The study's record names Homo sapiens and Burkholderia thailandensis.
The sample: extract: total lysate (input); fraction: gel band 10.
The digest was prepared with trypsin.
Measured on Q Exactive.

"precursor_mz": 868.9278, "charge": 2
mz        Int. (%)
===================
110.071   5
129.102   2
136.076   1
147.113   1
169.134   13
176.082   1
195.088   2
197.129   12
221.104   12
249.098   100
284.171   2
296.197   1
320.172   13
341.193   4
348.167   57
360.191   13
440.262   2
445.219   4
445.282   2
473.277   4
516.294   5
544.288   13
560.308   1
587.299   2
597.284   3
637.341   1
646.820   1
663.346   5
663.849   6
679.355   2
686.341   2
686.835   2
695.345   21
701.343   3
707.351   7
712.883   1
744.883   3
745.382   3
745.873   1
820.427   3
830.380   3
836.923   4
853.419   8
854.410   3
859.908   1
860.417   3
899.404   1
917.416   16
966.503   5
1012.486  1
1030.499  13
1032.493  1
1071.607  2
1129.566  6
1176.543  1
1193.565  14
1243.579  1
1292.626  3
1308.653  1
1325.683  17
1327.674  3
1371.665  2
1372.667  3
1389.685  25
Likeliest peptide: (pyro)-QHVPVYISENM(ox)VGHK
ID confidence: near certain
Modifications: cyclisation to pyroglutamate on the N-terminus and oxidation on M11
Theoretical neutral mass: 1735.8352 Da
Precursor mass error: +3.4 ppm
Bonds covered: 13 of 14
Protein: Small ribosomal subunit protein uS19 (rpsS, Q2SU31)
Species: Burkholderia thailandensis
Stretches of unproven order: Q1-H2
Explained peaks: y1 +K (147.11); y2 +H (284.17); y3 +G (341.19); y4 +V (440.26); y5 +M(ox) (587.30); y6 +N (701.34); y7 +E (830.38); y8 +S (917.42); y9 +I (1030.50); y10 +Y (1193.57); y10(2+) (597.28); y11 +V (1292.63); y11(2+) (646.82); y12 +P (1389.69); y12(2+) (695.35); y13(2+) +V (744.88); b2 +(pyro)-QH (249.10); b3 +V (348.17); b4 +P (445.22); b5 +V (544.29); b6 +Y (707.35); y1-18 (129.10); y6-64 (637.34); y8-64 (853.42); y8-18 (899.40); y9-64 (966.50); y9-18 (1012.49); y10-64 (1129.57); y10-17 (1176.54); y12-64 (1325.68); y12-18 (1371.67); y12-17 (1372.67); y12-64(2+) (663.35); y12-18(2+) (686.34); y12-17(2+) (686.84); y13-64(2+) (712.88); a2 (221.10); a3 (320.17); a5 (516.29); a6 (679.36); parent-64(2+) (836.92); parent-17(2+) (860.42); internal-VP-28 (169.13); internal-GH (195.09); internal-VP (197.13); internal-VPV (296.20); internal-PVY (360.19); internal-PVYI (473.28); internal-PVYIS (560.31); imm H (110.07); imm Y (136.08); y12-64(2+) iso1 (663.85); y13(2+) iso1 (745.38)